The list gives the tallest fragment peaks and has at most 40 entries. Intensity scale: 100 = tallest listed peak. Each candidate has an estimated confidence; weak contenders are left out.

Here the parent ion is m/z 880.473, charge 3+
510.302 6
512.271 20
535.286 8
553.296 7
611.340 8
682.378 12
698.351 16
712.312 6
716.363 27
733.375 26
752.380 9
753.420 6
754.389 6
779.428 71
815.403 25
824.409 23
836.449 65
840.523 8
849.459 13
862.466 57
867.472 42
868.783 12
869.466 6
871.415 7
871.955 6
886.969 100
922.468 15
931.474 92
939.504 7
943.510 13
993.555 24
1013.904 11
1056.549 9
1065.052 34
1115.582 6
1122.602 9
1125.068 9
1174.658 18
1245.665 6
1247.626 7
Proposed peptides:
  SVPQGWVLPPLPSNDIWATAIQLH | 90%
Mods: none | Theoretical neutral mass: 2638.3908 Da | Explained intensity: 30% | Bond coverage: 6 of 23 | Protein match: Programmed cell death protein 7 (Pdcd7, Q9WTY1) | Position in protein: 459-482 | Peptide ends: one end was not made by the enzyme | Stretches of unproven order: S1-V7, P9-L11, P12-I16, A18-A20, I21-H24
Peak assignments: {"510.302": "y4", "733.375": "y13++", "753.420": "y7", "754.389": "b7", "849.459": "b8-H2O", "867.472": "b8", "886.969": "y16++", "922.468": "y8-NH3", "939.504": "y8", "943.510": "y17++", "1174.658": "b11"}

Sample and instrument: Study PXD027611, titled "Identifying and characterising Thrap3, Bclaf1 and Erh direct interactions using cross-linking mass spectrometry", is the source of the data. Organism: Mus musculus. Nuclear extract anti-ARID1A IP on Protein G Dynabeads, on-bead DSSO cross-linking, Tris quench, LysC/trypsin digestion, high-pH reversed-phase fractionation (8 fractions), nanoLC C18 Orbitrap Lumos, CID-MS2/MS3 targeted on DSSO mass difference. The sample was digested using trypsin. MS/MS on Orbitrap Fusion Lumos, fragmentation by CID.